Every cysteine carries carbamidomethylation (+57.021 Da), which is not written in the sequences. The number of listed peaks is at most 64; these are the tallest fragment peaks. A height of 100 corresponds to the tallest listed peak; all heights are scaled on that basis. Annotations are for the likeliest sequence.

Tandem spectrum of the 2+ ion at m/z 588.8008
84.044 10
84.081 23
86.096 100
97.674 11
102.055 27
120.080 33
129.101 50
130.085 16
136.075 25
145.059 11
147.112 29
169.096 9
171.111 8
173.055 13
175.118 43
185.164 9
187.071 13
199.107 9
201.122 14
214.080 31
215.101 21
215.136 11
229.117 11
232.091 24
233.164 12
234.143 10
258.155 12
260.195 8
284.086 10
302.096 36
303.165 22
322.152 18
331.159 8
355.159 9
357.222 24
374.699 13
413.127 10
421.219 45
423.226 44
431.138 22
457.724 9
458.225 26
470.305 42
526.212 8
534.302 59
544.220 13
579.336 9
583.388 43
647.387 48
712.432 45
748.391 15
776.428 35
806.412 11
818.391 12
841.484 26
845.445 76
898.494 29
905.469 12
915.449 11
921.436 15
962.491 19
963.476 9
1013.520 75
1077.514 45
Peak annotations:
m/z 175.12: y1 +R
m/z 322.15: y2 +M(+15.99)
m/z 421.22: y3 +V
m/z 534.30: y4 +L
m/z 647.39: y5 +L
m/z 776.43: y6 +E
m/z 905.47: y7 +E
m/z 962.49: y8 +G
m/z 1077.51: y9 +D
m/z 215.10: b2 +VD
m/z 258.16: y2-CH4SO
m/z 357.22: y3-CH4SO
m/z 470.31: y4-CH4SO
m/z 583.39: y5-CH4SO
m/z 712.43: y6-CH4SO
m/z 898.49: y8-CH4SO
m/z 1013.52: y9-CH4SO
m/z 284.09: internal DGE-H2O
m/z 302.10: internal DGE
m/z 431.14: internal DGEE
m/z 84.04: imm E-H2O
m/z 86.10: imm L/I
m/z 102.06: imm E
Best candidate: VDGEELLVM(+15.99)R
Confidence: 99%
Modified residues: oxidation on M9
Chemical formula: C49H85N13O18S
Monoisotopic mass: 1175.5856 Da
Intensity explained: 53%
Bonds covered: 9 of 9
Measured neutral mass: 1175.587 Da
Residues the ladder does not order: none
Another precursor seems to contribute: SSGVPPEVFTR, charge 2, m/z 588.31; its peaks: b3 232.09, b4 331.16, y6 748.39, y7 845.45

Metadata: The proteins had been digested by trypsin. Instrument = Q Exactive Plus; fragmentation = HCD.